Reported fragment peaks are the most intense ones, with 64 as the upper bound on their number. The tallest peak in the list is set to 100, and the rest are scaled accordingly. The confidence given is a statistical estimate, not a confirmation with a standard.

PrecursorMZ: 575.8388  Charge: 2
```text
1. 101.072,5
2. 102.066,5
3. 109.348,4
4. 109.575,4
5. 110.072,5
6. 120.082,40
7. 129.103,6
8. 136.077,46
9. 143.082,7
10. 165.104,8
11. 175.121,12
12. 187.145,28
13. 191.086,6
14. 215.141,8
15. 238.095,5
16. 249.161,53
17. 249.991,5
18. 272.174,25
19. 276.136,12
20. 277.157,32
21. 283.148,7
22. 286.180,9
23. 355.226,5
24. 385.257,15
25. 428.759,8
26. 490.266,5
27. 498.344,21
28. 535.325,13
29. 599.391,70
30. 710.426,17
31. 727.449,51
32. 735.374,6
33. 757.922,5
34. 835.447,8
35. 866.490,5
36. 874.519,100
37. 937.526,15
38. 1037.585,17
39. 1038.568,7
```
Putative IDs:
1. LYFQTLIPR [99%]
Mods: none; Chemical formula: C56H87N13O13; Error: +7.3 ppm; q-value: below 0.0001; Source protein: ParA family protein (C3Y92_00065, A0A4V0YQB5); Order taken from the database: none
Matched peaks:
```text
1. 101.072,5 Imm-Q
2. 102.066,5 ?
3. 109.348,4 ?
4. 109.575,4 ?
5. 110.072,5 ?
6. 120.082,40 Imm-F
7. 129.103,6 ?
8. 136.077,46 Imm-Y
9. 143.082,7 ?
10. 165.104,8 ?
11. 175.121,12 y(1)
12. 187.145,28 int(TL-CO)
13. 191.086,6 ?
14. 215.141,8 int(TL)
15. 238.095,5 ?
16. 249.161,53 a(2)
17. 249.991,5 ?
18. 272.174,25 y(2)
19. 276.136,12 int(FQ)
20. 277.157,32 b(2)
21. 283.148,7 ?
22. 286.180,9 ?
23. 355.226,5 y(6)-H2O++
24. 385.257,15 y(3)
25. 428.759,8 y(7)-H2O++
26. 490.266,5 int(FQTL)
27. 498.344,21 y(4)
28. 535.325,13 ?
29. 599.391,70 y(5)
30. 710.426,17 y(6)-NH3
31. 727.449,51 y(6)
32. 735.374,6 ?
33. 757.922,5 ?
34. 835.447,8 ?
35. 866.490,5 ?
36. 874.519,100 y(7)
37. 937.526,15 ?
38. 1037.585,17 y(8)
39. 1038.568,7 ?
```

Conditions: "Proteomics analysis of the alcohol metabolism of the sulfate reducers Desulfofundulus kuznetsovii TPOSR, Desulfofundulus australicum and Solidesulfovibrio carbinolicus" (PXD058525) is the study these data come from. The sample: material: cells; genotype: wild type; treatment: electron donor: ethanol; dose: 20 mM; medium: sulfate basal medium with cobalt and vitamin B12; time: mid-exponential phase. Protease: trypsin. Run on Orbitrap Exploris 480, fragmented with HCD.